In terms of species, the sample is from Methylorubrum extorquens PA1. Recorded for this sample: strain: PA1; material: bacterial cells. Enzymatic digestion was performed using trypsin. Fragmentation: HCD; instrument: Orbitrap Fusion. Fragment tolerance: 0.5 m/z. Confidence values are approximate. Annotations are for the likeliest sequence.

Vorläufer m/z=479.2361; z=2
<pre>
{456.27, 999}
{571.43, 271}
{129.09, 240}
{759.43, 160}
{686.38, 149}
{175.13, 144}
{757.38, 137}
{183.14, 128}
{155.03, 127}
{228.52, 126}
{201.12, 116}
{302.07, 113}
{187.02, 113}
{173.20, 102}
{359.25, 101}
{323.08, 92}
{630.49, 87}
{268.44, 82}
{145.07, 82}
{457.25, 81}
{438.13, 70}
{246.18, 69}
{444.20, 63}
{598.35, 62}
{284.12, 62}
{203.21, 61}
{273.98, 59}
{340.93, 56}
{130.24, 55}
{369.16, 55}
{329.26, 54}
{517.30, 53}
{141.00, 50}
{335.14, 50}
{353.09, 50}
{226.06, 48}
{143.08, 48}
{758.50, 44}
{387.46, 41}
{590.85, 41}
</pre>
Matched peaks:
175.13 → y1 +R
246.18 → y2 +A
359.25 → y3 +L
456.27 → y4 +P
571.43 → y5 +D
686.38 → y6 +D
757.38 → y7 +A
201.12 → b2 +EA
183.14 → b2-H2O
369.16 → b4-H2O
173.20 → a2
457.25 → y4 M+1
758.50 → y7 M+1
First choice: EAADDPLAR
P(correct): 99%
Elemental formula: C39H64N12O16
Theoretical neutral mass: 956.4563 Da
Precursor error: +1.4 ppm
Cleavages seen: 7 of 8
Source protein: Ergothioneine biosynthesis protein EgtB (egtB, A0AAX3WA06)
Location: 144-152
Measured neutral mass: 956.458 Da
Order taken from the database: E1-A2